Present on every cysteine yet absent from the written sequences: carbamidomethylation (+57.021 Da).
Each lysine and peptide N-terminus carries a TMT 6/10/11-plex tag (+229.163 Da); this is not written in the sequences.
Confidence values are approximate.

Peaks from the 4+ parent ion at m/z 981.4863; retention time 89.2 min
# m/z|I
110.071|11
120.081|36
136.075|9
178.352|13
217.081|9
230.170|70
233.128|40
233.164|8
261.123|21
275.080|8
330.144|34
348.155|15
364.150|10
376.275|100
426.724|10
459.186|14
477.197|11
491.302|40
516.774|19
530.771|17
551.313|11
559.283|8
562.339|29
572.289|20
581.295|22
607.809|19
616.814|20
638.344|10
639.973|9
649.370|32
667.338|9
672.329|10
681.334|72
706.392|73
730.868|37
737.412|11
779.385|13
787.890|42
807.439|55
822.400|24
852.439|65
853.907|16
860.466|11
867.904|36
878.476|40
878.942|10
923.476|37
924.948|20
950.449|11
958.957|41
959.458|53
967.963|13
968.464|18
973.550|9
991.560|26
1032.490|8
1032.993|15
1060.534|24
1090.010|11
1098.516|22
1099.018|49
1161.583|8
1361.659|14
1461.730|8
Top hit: PSHSVDAHTAEVNCLSFNPYSEFILATGSADK
Est. probability: 0.99
Modifications: only the fixed ones; Calculated monoisotopic mass: 3921.9249 Da; Mass error: -2.2 ppm; Intensity explained: 88%; Cleavages seen: 22 of 31; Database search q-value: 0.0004; From protein: Histone-binding protein RBBP4 (RBBP4, Q09028); Organism: Homo sapiens; Residues whose order the peaks leave open: P1-H3, L15-S16, F17-N18, P19-I24
Annotation:
* 110.07 = immonium H
* 120.08 = immonium F
* 136.08 = immonium Y
* 217.08 = int SE
* 230.17 = whole tag
* 233.13 = int PY-CO
* 261.12 = int PY
* 275.08 = int NC
* 330.14 = int PYS-H2O
* 348.16 = int PYS
* 364.15 = int SEF
* 376.28 = y1
* 426.72 = b6++
* 477.20 = int PYSE
* 491.30 = y2
* 530.77 = b8++
* 551.31 = b3
* 562.34 = y3
* 572.29 = b9-H2O++
* 581.30 = b9++
* 607.81 = b10-H2O++
* 616.81 = b10++
* 638.34 = b4
* 649.37 = y4
* 672.33 = b11-H2O++
* 681.33 = b11++
* 706.39 = y5
* 730.87 = b12++
* 737.41 = b5
* 787.89 = b13++
* 807.44 = y6
* 852.44 = b6
* 860.47 = y7-H2O
* 867.90 = b14++
* 878.48 = y7
* 923.48 = b7
* 958.96 = b16-H2O++
* 959.46 = b16-NH3++
* 967.96 = b16++
* 968.46 = b16++ isotope
* 973.55 = y8-H2O
* 991.56 = y8
* 1032.49 = b17-H2O++
* 1032.99 = b17-NH3++
* 1060.53 = b8
* 1090.01 = b18-NH3++
* 1098.52 = b18++
* 1099.02 = b18++ isotope
* 1161.58 = b9
* 1361.66 = b11

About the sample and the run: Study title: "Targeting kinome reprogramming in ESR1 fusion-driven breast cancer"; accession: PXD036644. The study covers Homo sapiens and Mus musculus. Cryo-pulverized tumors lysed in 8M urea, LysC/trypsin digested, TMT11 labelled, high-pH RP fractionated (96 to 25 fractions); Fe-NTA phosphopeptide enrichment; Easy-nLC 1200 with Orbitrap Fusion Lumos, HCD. Conditions of this sample: material: patient-derived xenograft tumor; clinical group: ER-positive breast cancer; fraction: 04. Peptides were produced with trypsin as the protease. Precursors were fragmented using HCD.